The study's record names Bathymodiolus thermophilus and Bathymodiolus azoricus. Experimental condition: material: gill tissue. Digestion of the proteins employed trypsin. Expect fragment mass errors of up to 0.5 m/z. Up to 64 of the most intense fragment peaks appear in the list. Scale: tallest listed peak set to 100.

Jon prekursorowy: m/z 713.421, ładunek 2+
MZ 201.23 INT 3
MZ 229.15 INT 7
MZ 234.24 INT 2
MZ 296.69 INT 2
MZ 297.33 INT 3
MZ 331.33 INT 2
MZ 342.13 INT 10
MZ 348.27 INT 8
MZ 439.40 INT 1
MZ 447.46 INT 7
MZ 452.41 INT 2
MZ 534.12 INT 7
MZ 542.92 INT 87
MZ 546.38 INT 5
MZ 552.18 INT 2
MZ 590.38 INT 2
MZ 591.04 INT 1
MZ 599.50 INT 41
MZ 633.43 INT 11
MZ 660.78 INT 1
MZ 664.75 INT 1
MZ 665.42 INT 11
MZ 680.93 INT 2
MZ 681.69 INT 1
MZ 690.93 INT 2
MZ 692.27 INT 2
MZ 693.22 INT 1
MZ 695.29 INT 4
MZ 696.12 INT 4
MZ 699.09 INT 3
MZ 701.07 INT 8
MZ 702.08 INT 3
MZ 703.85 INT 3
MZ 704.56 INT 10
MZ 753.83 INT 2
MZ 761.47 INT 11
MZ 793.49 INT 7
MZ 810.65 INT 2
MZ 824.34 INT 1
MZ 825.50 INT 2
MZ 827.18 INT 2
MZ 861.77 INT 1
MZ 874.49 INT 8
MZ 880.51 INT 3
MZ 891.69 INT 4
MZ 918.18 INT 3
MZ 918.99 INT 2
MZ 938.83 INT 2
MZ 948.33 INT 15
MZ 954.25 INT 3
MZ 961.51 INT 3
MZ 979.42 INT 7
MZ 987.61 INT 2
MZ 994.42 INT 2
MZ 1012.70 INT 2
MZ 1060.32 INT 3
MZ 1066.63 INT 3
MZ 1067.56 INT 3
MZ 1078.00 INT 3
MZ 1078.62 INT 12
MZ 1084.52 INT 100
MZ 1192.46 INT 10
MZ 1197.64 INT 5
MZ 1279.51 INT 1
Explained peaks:
a2 201.23
b2 229.15
y2 234.24
b3 342.13
y3 348.27
y4 447.46
y10++ 542.92
y5 546.38
b5 552.18
y11++ 599.50
y6 633.43
b6 665.42
prec-H2O++ 704.56
y7 761.47
b7 793.49
y8 874.49
b8 880.51
b9-H2O 961.51
b9 979.42
y10-H2O 1066.63
y10-NH3 1067.56
b10 1078.62
y10 1084.52
b11 1192.46
y11 1197.64
Best match: DILPILQSVVNSK
Confidence: almost certain, 99%
Elemental formula: C64H112N16O20; Share of listed intensity explained: 78%; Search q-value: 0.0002; Neutral mass: 1424.827 Da; Order taken from the database: D1-I2, P4-I5, S12-K13